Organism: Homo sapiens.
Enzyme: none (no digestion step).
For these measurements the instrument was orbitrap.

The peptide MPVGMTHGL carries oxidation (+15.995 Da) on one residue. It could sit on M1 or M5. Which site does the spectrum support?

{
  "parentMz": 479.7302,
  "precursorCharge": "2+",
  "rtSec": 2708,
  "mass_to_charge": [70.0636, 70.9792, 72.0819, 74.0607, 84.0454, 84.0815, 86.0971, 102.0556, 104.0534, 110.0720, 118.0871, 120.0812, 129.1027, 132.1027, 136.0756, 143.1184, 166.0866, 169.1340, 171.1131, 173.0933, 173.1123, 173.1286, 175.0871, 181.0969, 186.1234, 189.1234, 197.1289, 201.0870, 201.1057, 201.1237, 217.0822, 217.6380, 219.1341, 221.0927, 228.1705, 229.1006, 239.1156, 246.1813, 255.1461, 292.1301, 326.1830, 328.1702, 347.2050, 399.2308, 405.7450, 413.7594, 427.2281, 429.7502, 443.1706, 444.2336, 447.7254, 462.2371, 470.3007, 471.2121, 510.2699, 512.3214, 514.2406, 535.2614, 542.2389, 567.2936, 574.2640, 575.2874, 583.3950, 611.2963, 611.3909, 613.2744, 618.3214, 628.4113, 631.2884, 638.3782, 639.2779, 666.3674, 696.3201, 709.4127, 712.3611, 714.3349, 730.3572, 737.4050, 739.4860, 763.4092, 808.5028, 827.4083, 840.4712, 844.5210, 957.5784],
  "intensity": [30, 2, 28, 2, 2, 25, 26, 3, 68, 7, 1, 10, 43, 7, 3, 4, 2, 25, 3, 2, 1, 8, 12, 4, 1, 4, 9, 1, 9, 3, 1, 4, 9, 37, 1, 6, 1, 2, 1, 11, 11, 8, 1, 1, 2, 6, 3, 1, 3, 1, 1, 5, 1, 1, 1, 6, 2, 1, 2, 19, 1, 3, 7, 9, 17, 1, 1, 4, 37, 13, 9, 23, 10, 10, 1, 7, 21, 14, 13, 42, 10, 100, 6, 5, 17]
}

Fits M5, not M1: y6 at 631.2884, y7 at 730.3572 and y8 at 827.4083. The site of modification is M5; the peptide is MPVGM[Oxidation]THGL.

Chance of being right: 0.99
Fragment assignments:
  70.0636 imm(P)
  72.0819 imm(V)
  74.0607 imm(T)
  86.0971 imm(L/I)
  104.0534 imm(M)
  110.0720 imm(H)
  132.1027 y1
  169.1340 int PV-CO
  171.1131 y2-H2O
  189.1234 y2
  197.1289 int PV
  201.1057 a2
  229.1006 b2
  239.1156 int TH
  326.1830 y3
  328.1702 b3
  427.2281 y4
  443.1706 int GM[Oxidation]TH
  471.2121 parent-NH3++
  510.2699 y5-CH4SO
  567.2936 y6-CH4SO
  574.2640 y5
  613.2744 y6-H2O
  631.2884 y6
  730.3572 y7
  763.4092 y8-CH4SO
  827.4083 y8